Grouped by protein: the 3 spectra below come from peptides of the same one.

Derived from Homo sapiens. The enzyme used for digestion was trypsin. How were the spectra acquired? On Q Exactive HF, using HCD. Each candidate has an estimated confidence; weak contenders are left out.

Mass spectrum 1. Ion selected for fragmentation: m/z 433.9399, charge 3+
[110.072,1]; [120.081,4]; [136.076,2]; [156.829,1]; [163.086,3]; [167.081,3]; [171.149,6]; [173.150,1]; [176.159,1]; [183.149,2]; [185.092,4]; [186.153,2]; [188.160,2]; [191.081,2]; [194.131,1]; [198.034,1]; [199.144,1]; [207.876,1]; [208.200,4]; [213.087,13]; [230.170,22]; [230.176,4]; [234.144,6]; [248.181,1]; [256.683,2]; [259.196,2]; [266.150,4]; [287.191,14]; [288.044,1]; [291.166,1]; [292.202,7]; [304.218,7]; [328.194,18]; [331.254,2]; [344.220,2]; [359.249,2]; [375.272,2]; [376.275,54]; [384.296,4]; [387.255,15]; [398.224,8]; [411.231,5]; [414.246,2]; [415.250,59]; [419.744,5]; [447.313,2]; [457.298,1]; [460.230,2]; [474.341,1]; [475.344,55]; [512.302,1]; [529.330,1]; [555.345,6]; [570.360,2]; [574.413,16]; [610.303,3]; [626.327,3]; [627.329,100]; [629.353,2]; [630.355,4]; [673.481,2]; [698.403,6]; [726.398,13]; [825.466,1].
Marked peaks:
* 376.28 = y1
* 475.34 = y2
* 574.41 = y3
* 673.48 = y4
* 287.19 = b1
* 415.25 = b2
* 512.30 = b3
* 627.33 = b4
* 726.40 = b5
* 825.47 = b6
* 359.25 = y1-NH3
* 398.22 = b2-NH3
* 610.30 = b4-NH3
* 259.20 = a1
* 387.26 = a2
* 698.40 = a5
* 171.15 = int VV-CO
* 185.09 = int PD-CO
* 199.14 = int VV
* 213.09 = int PD
* 230.17 = tag ion
Likeliest peptide: (tmt)-GQPDVVVK(tmt) [secure]

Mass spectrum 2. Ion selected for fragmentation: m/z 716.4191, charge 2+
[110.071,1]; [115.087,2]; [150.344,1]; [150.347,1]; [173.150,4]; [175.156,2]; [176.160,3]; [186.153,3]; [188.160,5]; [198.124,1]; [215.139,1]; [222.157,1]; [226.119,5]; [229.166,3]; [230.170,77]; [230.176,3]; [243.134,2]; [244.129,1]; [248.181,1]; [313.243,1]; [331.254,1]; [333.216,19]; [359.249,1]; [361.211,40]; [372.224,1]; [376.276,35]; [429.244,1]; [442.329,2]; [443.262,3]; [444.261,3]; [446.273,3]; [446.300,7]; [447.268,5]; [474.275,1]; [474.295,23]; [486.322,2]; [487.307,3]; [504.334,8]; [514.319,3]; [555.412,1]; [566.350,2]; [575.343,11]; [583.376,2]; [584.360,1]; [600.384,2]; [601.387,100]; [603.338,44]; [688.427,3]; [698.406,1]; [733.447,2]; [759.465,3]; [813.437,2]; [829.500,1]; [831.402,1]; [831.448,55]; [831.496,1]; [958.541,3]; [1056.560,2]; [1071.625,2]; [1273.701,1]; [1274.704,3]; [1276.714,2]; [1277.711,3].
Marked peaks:
* 376.28 = y1
* 504.33 = y2
* 601.39 = y3
* 829.50 = y5
* 958.54 = y6
* 1071.63 = y7
* 361.21 = b1
* 474.30 = b2
* 603.34 = b3
* 831.45 = b5
* 1056.56 = b7
* 359.25 = y1-NH3
* 486.32 = y2-H2O
* 487.31 = y2-NH3
* 583.38 = y3-H2O
* 584.36 = y3-NH3
* 698.41 = b4-H2O
* 813.44 = b5-H2O
* 333.22 = a1
* 446.30 = a2
* 575.34 = a3
* 198.12 = int PQ-CO
* 215.14 = int LE-CO
* 226.12 = int PQ
* 243.13 = int LE
* 230.17 = tag ion
Likeliest peptide: (tmt)-MLEIDPQK(tmt) [secure]

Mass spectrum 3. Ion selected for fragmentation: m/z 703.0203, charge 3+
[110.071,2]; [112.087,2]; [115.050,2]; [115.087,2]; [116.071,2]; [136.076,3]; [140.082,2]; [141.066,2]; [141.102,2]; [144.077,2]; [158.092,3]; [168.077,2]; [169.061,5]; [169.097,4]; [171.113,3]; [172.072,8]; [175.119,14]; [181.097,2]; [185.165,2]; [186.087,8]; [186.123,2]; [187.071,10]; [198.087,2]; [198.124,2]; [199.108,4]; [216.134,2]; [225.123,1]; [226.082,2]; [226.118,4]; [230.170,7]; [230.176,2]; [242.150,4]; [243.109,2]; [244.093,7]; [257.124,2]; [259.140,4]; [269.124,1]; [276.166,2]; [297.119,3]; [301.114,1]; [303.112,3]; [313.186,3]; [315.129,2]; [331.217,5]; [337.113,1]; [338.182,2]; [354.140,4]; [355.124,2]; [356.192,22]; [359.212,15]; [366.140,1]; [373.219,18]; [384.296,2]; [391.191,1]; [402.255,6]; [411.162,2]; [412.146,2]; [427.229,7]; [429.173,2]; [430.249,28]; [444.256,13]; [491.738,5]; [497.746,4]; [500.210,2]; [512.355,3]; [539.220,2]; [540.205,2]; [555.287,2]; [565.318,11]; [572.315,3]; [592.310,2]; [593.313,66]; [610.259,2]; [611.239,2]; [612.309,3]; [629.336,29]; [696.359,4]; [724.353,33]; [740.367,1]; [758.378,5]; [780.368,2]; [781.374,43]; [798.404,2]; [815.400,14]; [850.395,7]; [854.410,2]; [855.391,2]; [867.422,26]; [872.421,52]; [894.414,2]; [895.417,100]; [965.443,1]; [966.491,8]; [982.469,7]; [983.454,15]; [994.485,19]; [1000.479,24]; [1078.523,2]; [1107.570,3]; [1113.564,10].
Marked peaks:
* 175.12 = y1
* 276.17 = y2
* 373.22 = y3
* 444.26 = y4
* 572.32 = y5
* 629.34 = y6
* 758.38 = y7
* 815.40 = y8
* 872.42 = y9
* 1000.48 = y10
* 1113.56 = y11
* 359.21 = b1
* 430.25 = b2
* 593.31 = b3
* 724.35 = b4
* 781.37 = b5
* 895.42 = b6
* 994.49 = b7
* 1107.57 = b8
* 158.09 = y1-NH3
* 259.14 = y2-NH3
* 356.19 = y3-NH3
* 427.23 = y4-NH3
* 555.29 = y5-NH3
* 612.31 = y6-NH3
* 740.37 = y7-H2O
* 854.41 = y9-H2O
* 855.39 = y9-NH3
* 982.47 = y10-H2O
* 983.45 = y10-NH3
* 491.74 = y10-H2O²⁺
* 331.22 = a1
* 402.26 = a2
* 565.32 = a3
* 696.36 = a4
* 867.42 = a6
* 966.49 = a7
* 115.05 = int GG
* 141.10 = int AP-CO
* 144.08 = int GN-CO
* 169.06 = int GE-H2O
* 169.10 = int AP
* 171.11 = int PT-CO
* 172.07 = int GN
* 181.10 = int PT-H2O
* 186.09 = int QG
* 187.07 = int GE
* 199.11 = int PT
* 226.08 = int GGE-H2O
* 242.15 = int LQ
* 243.11 = int QGG
* 244.09 = int GGE
* 257.12 = int GQA
* 297.12 = int EGQ-H2O
* 301.11 = int GGEG
* 303.11 = int MGN
* 315.13 = int EGQ
* 112.09 = immonium R-NH3
* 136.08 = immonium Y
* 230.17 = tag ion
Likeliest peptide: (tmt)-EAYMGNVLQGGEGQAPTR [secure]

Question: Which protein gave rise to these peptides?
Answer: Acetyl-CoA acetyltransferase, mitochondrial (ACAT1, P24752).

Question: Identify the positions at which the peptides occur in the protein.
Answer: EAYMGNVLQGGEGQAPTR (88-105), GQPDVVVK (244-251), MLEIDPQK (366-373).

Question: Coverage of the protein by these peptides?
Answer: 8% (34 of 427 residues).